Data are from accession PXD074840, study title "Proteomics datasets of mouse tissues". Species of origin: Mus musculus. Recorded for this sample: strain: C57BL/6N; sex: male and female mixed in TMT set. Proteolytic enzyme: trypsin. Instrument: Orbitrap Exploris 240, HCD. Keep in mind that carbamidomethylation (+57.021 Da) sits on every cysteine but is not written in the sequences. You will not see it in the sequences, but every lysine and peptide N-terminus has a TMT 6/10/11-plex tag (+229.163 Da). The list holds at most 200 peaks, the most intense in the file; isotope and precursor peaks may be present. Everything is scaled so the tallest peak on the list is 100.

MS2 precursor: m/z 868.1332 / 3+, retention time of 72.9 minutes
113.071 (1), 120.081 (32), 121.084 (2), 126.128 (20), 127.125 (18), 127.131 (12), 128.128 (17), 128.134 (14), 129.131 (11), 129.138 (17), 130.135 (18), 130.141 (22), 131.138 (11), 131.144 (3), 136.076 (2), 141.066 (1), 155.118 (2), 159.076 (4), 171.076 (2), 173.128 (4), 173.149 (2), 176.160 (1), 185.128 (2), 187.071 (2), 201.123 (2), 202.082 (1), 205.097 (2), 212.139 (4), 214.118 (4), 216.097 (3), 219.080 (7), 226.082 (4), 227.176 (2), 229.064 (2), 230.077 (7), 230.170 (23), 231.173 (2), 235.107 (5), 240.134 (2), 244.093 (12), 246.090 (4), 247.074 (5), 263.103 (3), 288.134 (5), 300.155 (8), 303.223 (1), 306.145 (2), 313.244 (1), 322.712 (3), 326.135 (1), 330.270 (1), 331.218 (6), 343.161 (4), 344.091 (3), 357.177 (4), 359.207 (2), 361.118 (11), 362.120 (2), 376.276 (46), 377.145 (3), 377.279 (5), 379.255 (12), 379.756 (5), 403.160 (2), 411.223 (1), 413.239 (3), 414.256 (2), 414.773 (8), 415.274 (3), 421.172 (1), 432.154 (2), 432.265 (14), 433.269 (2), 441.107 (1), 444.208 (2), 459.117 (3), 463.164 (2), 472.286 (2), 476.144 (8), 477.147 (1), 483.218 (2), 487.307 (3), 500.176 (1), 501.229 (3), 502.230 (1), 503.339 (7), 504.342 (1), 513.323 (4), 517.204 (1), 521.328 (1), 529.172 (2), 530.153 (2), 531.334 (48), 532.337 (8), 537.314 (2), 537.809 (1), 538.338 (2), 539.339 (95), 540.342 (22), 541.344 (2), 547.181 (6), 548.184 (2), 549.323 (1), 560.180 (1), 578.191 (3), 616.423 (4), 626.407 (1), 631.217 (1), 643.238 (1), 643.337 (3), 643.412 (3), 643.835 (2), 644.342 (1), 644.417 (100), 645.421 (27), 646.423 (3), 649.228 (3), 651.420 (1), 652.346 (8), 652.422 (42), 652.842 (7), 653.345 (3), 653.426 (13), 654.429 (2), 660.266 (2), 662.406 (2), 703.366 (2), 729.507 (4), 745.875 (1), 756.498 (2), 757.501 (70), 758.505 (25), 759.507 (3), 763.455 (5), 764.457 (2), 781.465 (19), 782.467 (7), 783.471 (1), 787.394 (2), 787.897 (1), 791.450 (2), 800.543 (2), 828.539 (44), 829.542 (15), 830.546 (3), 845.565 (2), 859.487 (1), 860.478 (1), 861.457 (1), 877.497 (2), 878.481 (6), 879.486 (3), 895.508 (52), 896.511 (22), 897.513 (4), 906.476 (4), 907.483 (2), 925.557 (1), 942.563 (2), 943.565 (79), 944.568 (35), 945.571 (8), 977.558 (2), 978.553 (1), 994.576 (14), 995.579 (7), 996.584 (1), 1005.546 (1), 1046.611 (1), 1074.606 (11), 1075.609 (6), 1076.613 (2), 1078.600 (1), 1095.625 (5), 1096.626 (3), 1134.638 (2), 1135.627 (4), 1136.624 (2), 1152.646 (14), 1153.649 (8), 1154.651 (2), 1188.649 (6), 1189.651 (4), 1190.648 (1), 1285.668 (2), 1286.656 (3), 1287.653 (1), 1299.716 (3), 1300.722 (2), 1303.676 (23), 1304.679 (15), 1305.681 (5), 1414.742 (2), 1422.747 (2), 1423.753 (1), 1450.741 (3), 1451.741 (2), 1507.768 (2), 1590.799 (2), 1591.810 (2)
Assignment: TTVLLADMNDFGTVNEIYK, high, 99%
Chemical formula: C111[13C]8H190N24[15N]2O36S | Calculated monoisotopic mass: 2601.3766 Da | Error: +0.5 ppm | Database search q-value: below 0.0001 | Order not shown by the fragments: none
Explained peaks: 120.08 immonium F | 121.08 immonium F iso1 | 126.13 reporter ion | 127.13 reporter ion | 127.13 reporter ion | 128.13 reporter ion | 128.13 reporter ion | 129.13 reporter ion | 129.14 reporter ion | 130.14 reporter ion | 130.14 reporter ion | 131.14 reporter ion | 131.14 reporter ion | 136.08 immonium Y | 141.07 int GT-H2O | 159.08 int GT | 173.13 int TV-CO | 185.13 int LA | 187.07 int AD | 201.12 int TV | 202.08 int ND-CO | 205.10 int FG | 214.12 int VN | 216.10 int NE-CO | 219.08 int DM-CO | 226.08 int NE-H2O | 227.18 int LL | 230.08 int ND | 230.17 cleaved tag | 231.17 cleaved tag iso1 | 235.11 int DF-CO | 244.09 int NE | 246.09 int MN | 247.07 int DM | 263.10 int DF | 288.13 int FGT-H2O | 300.16 int LAD | 303.22 a1 | 306.15 int FGT | 331.22 b1 | 343.16 int VNE | 357.18 int NEI | 361.12 int DMN | 362.12 int DMN iso1 | 376.28 y1 | 377.15 int NDF | 377.28 y1 iso1 | 413.24 int LLAD | 414.26 b2-H2O | 421.17 int DFGT | 432.15 int ADMN | 432.27 b2 | 433.27 b2 iso1 | 444.21 int TVNE | 476.14 int DMND | 477.15 int DMND iso1 | 503.34 a3 | 504.34 a3 iso1 | 513.32 b3-H2O | 521.33 y2-H2O | 531.33 b3 | 532.34 b3 iso1 | 539.34 y2 | 540.34 y2 iso1 | 541.34 y2 iso2 | 616.42 a4 | 626.41 b4-H2O | 644.42 b4 | 645.42 b4 iso1 | 646.42 b4 iso2 | 652.42 y3 | 653.43 y3 iso1 | 654.43 y3 iso2 | 729.51 a5 | 757.50 b5 | 758.51 b5 iso1 | 759.51 b5 iso2 | 763.46 y4-H2O | 764.46 y4-H2O iso1 | 781.47 y4 | 782.47 y4 iso1 | 783.47 y4 iso2 | 800.54 a6 | 828.54 b6 | 829.54 b6 iso1 | 830.55 b6 iso2 | 877.50 y5-H2O | 878.48 y5-NH3 | 879.49 y5-NH3 iso1 | 895.51 y5 | 896.51 y5 iso1 | 897.51 y5 iso2 | 925.56 b7-H2O | 943.57 b7 | 944.57 b7 iso1 | 945.57 b7 iso2 | 977.56 y6-NH3 | 978.55 y6-NH3 iso1 | 994.58 y6 | 995.58 y6 iso1 | 996.58 y6 iso2 | 1046.61 a8 | 1074.61 b8 | 1075.61 b8 iso1 | 1076.61 b8 iso2 | 1078.60 y7-NH3 | 1095.63 y7 | 1096.63 y7 iso1 | 1134.64 y8-H2O | 1135.63 y8-NH3 | 1136.62 y8-NH3 iso1 | 1152.65 y8 | 1153.65 y8 iso1 | 1154.65 y8 iso2 | 1188.65 b9 | 1189.65 b9 iso1 | 1190.65 b9 iso2 | 1285.67 b10-H2O | 1286.66 b10-NH3 | 1287.65 b10-NH3 iso1 | 1299.72 y9 | 1300.72 y9 iso1 | 1303.68 b10 | 1304.68 b10 iso1 | 1305.68 b10 iso2 | 1414.74 y10 | 1422.75 a11 | 1423.75 a11 iso1 | 1450.74 b11 | 1451.74 b11 iso1 | 1507.77 b12 | 1590.80 b13-H2O | 1591.81 b13-H2O iso1